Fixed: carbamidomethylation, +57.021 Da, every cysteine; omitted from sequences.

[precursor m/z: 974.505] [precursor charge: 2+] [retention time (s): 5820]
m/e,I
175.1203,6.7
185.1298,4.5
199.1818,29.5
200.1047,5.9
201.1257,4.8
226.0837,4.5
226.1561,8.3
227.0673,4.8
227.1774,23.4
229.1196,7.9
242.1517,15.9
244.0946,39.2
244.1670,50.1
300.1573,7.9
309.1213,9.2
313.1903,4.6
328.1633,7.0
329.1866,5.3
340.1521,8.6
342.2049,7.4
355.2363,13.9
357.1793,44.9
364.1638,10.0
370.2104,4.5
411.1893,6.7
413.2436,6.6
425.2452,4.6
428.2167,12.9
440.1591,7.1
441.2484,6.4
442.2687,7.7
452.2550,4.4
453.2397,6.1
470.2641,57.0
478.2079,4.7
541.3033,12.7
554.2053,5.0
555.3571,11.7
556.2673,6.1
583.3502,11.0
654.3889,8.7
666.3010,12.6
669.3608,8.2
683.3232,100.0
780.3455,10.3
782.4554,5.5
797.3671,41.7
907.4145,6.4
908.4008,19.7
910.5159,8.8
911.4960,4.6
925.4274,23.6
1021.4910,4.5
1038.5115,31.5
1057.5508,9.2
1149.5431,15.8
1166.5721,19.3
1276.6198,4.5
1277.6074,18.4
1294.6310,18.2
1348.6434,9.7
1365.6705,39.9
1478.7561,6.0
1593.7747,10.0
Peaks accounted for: 244.1670: y2, 683.3232: y6, 797.3671: y7, 925.4274: y8, 1038.5115: y9, 1166.5721: y10, 1294.6310: y11, 1365.6705: y12, 1478.7561: y13, 1593.7747: y14, 227.1774: b2, 355.2363: b3, 470.2641: b4, 583.3502: b5, 654.3889: b6, 226.1561: y2-H2O, 666.3010: y6-NH3, 780.3455: y7-NH3, 908.4008: y8-NH3, 1021.4910: y9-NH3, 1149.5431: y10-NH3, 1277.6074: y11-NH3, 1348.6434: y12-NH3, 452.2550: b4-H2O, 453.2397: b4-NH3, 199.1818: a2, 442.2687: a4, 555.3571: a5, 185.1298: int(IA), 200.1047: int(AQ), 201.1257: int(DI-CO), 229.1196: int(DI), 242.1517: int(LQ), 244.0946: int(QD), 300.1573: int(DIA), 309.1213: int(PNN[-17.0265]), 313.1903: int(IAQ), 328.1633: int(AQQ), 357.1793: int(LQD), 370.2104: int(QQL), 428.2167: int(QDIA), 441.2484: int(IAQQ)
Putative peptide: ILQDIAQQLQNPNN[-17.0265]MPK [very weak, 35%]; else ILQDIAQQLQNPN[-17.0265]NMPK [very weak, 35%]
The fragments leave the site open.

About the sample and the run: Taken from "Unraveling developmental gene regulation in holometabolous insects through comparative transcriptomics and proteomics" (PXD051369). Species of origin: Bombyx mori. Recorded for this sample: material: whole animal; time: egg, freshly laid (white); stage: egg. The digest was prepared with trypsin. The instrument in this experiment was Orbitrap Exploris 480; ions were fragmented by HCD.